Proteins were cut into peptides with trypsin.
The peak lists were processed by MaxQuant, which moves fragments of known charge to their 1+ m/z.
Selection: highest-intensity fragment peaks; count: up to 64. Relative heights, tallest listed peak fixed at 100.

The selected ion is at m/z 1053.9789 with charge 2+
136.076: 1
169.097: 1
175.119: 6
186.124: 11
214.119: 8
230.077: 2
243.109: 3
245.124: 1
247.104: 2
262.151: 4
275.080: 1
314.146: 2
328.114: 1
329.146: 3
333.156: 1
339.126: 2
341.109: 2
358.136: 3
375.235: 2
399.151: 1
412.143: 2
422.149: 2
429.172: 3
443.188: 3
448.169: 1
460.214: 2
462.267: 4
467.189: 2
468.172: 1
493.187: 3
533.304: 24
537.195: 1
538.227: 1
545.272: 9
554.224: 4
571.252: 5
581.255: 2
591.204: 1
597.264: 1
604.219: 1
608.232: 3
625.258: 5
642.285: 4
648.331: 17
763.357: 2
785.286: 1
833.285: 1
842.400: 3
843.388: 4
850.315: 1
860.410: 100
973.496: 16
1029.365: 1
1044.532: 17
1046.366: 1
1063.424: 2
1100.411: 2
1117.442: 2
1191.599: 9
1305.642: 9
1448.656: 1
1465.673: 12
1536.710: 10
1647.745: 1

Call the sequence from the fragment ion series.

The precursor's neutral mass is 2105.943 Da, given m/z 1053.9789 and charge 2+.

y ions: C-terminus first, starting mass water plus a proton (19.018):
y1 175.119: +156.101 = R
y2 262.151: +87.032 = S
y3 375.235: +113.084 = L/I
y4 462.267: +87.032 = S
y5 533.304: +71.037 = A
y6 648.331: +115.027 = D
y7 763.357: +115.026 = D
y8 860.410: +97.053 = P
y9 973.496: +113.086 = L/I
y10 1044.532: +71.036 = A
y11 1191.599: +147.067 = F
y12 1305.642: +114.043 = N
y13 1465.673: +160.031 = C(+57.02)
y14 1536.710: +71.037 = A
Taking the last y ion from MH+ leaves 570.24 = a gap of unknown composition

Reading the b ions from the N-terminus, with a proton (1.007) as the start:
b2 214.119: +213.112 = a gap that fits G + R, or N + V (order open)
b3 329.146: +115.027 = D
b4 443.188: +114.042 = N
b5 571.252: +128.064 = Q
b6 642.285: +71.033 = A
b 1063.424: +421.139 = a gap of unknown composition

That gives {213.112}DNQAC[+57.0215]NFALPDDASLSR; these steps do not settle the rest. L stands for leucine or isoleucine, which have the same mass.

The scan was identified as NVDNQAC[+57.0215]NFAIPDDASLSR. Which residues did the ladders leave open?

- NV: calculated 213.111, observed 213.112
Peptide mass: 2105.944 Da (calculated).

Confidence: 99%
Peak identities: 175.119 -> y1, 186.124 -> a2, 214.119 -> b2, 230.077 -> internal DN, 243.109 -> internal NQ, 245.124 -> y2-17, 262.151 -> y2, 275.080 -> internal C[+57.0215]N, 314.146 -> internal NQA, 328.114 -> internal PDD, 329.146 -> b3, 333.156 -> internal NFA, 358.136 -> internal DNQ, 375.235 -> y3, 399.151 -> internal PDDA, 422.149 -> internal C[+57.0215]NF, 429.172 -> internal DNQA, 443.188 -> b4, 462.267 -> y4, 493.187 -> internal AC[+57.0215]NF, 533.304 -> y5, 554.224 -> b5-17, 571.252 -> b5, 625.258 -> b6-17, 642.285 -> b6, 648.331 -> y6, 763.357 -> y7, 785.286 -> b7-17, 842.400 -> y8-18, 843.388 -> y8-17, 860.410 -> y8, 973.496 -> y9, 1044.532 -> y10, 1063.424 -> b9, 1117.442 -> b10-17, 1191.599 -> y11, 1305.642 -> y12, 1448.656 -> y13-17, 1465.673 -> y13, 1536.710 -> y14, 1647.745 -> y15-17